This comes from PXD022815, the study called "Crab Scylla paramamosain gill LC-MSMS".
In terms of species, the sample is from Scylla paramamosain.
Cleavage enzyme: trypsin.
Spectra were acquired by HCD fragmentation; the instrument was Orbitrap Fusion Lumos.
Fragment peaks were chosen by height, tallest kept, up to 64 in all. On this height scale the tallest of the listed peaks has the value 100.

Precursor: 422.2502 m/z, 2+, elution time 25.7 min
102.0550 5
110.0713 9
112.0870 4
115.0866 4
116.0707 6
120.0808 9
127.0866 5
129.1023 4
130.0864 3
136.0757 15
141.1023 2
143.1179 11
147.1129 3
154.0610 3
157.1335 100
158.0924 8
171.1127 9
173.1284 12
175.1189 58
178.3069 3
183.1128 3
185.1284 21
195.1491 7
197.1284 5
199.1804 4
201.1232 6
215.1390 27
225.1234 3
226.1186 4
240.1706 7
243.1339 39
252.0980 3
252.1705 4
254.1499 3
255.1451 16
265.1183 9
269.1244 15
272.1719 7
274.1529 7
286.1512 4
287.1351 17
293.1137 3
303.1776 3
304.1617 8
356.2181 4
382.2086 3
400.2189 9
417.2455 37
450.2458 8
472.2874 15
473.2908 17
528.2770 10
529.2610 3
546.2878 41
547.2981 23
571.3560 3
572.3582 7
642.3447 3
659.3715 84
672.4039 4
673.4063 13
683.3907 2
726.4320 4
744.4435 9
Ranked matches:
  AILEIER (firm)
Formula: C37H66N10O12; Monoisotopic mass: 842.4862 Da; Share of listed intensity explained: 61%; Backbone bonds with an ion: 5 of 6; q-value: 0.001; Measured neutral mass: 842.486 Da
Fragment assignments:
immonium E	102.0550
immonium R-17	112.0870
a2	157.1335
y1-17	158.0924
y1	175.1189
b2	185.1284
int. LE-28	215.1390
int. LE-18	225.1234
int. LE	243.1339
y2-18	286.1512
y2-17	287.1351
y2	304.1617
int. ILE	356.2181
y3-17	400.2189
y3	417.2455
y4-18	528.2770
y4-17	529.2610
y4	546.2878
y5-17	642.3447
y5	659.3715